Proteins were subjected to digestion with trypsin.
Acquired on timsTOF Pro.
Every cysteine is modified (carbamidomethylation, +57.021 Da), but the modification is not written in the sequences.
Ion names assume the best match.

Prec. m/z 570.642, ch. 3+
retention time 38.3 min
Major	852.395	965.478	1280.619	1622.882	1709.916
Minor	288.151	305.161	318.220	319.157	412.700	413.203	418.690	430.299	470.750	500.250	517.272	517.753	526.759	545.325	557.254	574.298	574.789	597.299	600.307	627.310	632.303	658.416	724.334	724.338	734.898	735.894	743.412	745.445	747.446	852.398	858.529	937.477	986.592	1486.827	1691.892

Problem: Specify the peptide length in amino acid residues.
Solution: A total of 15 residues.

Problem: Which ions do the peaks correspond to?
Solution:
  1709.916 precursor
  1280.619 b11
  852.395 b7
  965.478 b8
  1622.882 y14
  745.445 y7
  724.338 b6
  937.477 a8
  526.759 b9^2+
  658.416 y6
  743.412 y13^2+
  545.325 y5
  986.592 y9
  858.529 y8
  517.753 b9-18^2+
  430.299 y4
  500.250 internal DRLD
  734.898 y13-17^2+
  574.298 b10-18^2+
  574.789 b10-17^2+
  305.161 b5^2+
  632.303 b11-17^2+

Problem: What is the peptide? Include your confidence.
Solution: SHDRLDQLSIDLLGK
Confidence: 99%

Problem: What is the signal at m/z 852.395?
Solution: The peak at m/z 852.395 is the ion b7, which here means the first 7 residues (SHDRLDQ), charge 1+.

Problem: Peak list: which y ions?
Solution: y4, y5, y6, y7, y8, y9, y13 and y14.

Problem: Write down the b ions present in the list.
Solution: b5, b6, b7, b8, b9 and b11.

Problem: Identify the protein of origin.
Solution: Conserved hypothetical membrane protein (CCNA_03059, A0A0H3CBA6), residues 2 to 16.